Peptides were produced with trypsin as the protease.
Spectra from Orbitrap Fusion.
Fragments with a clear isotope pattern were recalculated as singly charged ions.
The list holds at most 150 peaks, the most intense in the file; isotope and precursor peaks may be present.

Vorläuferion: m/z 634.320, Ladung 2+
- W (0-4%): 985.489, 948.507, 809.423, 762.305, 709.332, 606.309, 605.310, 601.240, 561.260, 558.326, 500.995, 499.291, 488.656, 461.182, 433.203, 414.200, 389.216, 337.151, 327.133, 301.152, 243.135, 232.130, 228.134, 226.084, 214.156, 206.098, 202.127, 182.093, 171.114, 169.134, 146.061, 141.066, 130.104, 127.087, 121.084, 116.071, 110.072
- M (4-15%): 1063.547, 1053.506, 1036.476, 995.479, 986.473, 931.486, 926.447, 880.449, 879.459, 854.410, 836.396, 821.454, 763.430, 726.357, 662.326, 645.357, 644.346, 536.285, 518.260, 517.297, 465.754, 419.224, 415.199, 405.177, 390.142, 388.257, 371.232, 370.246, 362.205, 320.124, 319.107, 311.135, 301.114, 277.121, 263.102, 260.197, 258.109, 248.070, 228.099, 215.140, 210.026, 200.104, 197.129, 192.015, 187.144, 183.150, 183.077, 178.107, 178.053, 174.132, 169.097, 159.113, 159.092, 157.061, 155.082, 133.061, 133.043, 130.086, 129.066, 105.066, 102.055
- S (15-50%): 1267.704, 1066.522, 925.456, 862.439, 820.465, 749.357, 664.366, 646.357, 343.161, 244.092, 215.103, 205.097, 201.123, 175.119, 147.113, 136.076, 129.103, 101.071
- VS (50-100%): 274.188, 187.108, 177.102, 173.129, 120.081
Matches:
- GFDQGVFEQIK (secure)
Mods: none | Chemical formula: C58H86N14O18 | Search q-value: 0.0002 | Observed mass: 1266.625 Da | Order taken from the database: G1-F2
Matched peaks: 177.10: a2+, 120.08: immonium F, 101.07: immonium Q, 664.37: y5+, 205.10: b2+, 820.47: y7+, 147.11: y1+, 129.10: y1-H2O+, 646.36: y5-H2O+, 301.11: int. DQG, 320.12: b3+, 1063.55: y9+, 517.30: y4+, 405.18: int. FEQ, 260.20: y2+, 130.09: y1-NH3+, 931.49: y8-NH3+, 388.26: y3+, 763.43: y6+, 518.26: int. FEQI, 102.06: immonium E, 371.23: y3-NH3+, 178.11: a2+ isotope, 370.25: y3-H2O+, 465.75: y8-H2O++, 948.51: y8+, 206.10: b2+ isotope, 121.08: immonium F isotope, 499.29: y4-H2O+